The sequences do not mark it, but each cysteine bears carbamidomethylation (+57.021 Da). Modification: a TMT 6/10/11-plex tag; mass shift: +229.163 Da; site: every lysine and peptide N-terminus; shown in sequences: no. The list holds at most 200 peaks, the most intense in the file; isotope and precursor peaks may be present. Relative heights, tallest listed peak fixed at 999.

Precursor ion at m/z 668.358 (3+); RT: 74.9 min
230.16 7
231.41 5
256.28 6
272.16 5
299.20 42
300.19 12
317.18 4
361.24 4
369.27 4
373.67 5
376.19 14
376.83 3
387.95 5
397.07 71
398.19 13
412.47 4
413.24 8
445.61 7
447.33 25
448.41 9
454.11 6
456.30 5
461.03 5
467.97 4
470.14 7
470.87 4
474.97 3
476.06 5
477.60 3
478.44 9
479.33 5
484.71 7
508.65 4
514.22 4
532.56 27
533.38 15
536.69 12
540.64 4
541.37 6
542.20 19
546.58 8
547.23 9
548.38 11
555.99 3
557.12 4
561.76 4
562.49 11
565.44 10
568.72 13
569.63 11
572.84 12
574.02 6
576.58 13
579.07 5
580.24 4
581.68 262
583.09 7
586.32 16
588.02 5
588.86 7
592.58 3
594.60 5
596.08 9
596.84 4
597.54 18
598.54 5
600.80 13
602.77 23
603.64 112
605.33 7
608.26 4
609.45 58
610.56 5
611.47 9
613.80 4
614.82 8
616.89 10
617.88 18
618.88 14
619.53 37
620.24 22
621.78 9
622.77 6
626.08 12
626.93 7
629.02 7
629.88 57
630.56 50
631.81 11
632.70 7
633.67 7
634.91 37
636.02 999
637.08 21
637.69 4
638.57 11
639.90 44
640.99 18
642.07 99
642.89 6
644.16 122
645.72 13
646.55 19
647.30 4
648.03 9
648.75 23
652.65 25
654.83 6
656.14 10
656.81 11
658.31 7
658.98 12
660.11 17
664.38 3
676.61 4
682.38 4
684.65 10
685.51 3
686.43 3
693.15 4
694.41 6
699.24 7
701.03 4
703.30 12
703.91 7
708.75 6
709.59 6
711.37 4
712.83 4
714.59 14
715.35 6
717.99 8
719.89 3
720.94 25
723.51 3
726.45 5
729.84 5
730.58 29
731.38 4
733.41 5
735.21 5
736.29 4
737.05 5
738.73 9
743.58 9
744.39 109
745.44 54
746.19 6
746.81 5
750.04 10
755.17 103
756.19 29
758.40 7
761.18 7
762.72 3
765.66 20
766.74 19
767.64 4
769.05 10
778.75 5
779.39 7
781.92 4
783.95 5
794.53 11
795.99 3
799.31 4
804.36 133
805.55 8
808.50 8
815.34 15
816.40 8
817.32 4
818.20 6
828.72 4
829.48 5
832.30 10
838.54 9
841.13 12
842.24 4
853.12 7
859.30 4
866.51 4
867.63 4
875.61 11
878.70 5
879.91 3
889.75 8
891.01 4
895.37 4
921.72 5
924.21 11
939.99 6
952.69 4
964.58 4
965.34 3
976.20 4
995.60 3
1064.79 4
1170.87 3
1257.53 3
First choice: S[Phospho]PAAVKS[Phospho]PAEAK
Confidence: 0.99
Molecular formula: C74[13C]12H148N17[15N]3O29P2; Calculated mass: 2002.0510 Da; Explained intensity: 48%; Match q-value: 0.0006; Source protein: Neurofilament heavy polypeptide (Nefh, P19246); Location: 721-732
Fragment annotation: 397.07 [b1+] | 398.19 [b1+ isotope] | 447.33 [y2+] | 448.41 [y2+ isotope] | 581.68 [b7-H3PO4++] | 629.88 [b8-H3PO4++] | 634.91 [y7++] | 636.02 [precursor-H3PO4+++] | 744.39 [y5+] | 745.44 [y5+ isotope] | 755.17 [y11-H3PO4++ or y10++] | 804.36 [y11++]

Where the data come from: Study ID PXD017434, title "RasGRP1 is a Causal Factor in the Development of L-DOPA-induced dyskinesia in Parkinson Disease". Sample origin: Mus musculus. Experimental condition: material: striatum; treatment: L-DOPA; extract: phosphopeptide enrichment (Fe-NTA). Digestion enzyme: trypsin. Mass spectrometer: Orbitrap Fusion. Fragmentation method: CID. Expect fragment mass errors of up to 0.5 m/z.